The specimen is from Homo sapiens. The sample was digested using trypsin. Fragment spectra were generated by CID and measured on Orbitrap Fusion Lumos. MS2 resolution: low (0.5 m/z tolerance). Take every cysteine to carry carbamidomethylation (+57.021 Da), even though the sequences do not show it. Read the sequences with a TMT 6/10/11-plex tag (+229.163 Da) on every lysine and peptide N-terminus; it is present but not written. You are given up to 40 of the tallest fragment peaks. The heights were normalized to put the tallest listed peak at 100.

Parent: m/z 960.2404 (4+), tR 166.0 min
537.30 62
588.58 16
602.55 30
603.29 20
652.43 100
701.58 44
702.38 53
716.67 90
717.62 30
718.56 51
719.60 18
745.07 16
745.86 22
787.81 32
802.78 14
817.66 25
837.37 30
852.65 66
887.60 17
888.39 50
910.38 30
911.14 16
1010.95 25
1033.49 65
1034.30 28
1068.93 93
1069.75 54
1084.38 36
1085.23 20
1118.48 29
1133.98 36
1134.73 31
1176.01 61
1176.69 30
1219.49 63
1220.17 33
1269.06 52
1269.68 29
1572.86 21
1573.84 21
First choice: SSLAQPQMMVVSDVADMFVPLLDGFLVNVNESR
Assignment confidence: 0.90
Modified residues: only the fixed ones
Calculated monoisotopic mass: 3836.9354 Da
Explained intensity: 54%
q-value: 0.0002
From protein: Protein transport protein Sec24C (SEC24C, P53992)
Organism: Homo sapiens
Neutral mass: 3836.932 Da
Marked peaks: 718.56 -> y6, 817.66 -> y7, 1134.73 -> y10, 1572.86 -> y14, 910.38 -> y16 2+, 1033.49 -> y18 2+, 1068.93 -> y19 2+, 1118.48 -> y20 2+, 1176.01 -> y21 2+, 1219.49 -> y22 2+, 1269.06 -> y23 2+, 588.58 -> b4, 716.67 -> b5, 745.07 -> b12 2+, 802.78 -> b13 2+, 887.60 -> b15 2+, 1010.95 -> b17 2+, 1084.38 -> b18 2+, 1133.98 -> b19 2+, 717.62 -> b5 isotope, 719.60 -> y6 isotope, 1573.84 -> y14 isotope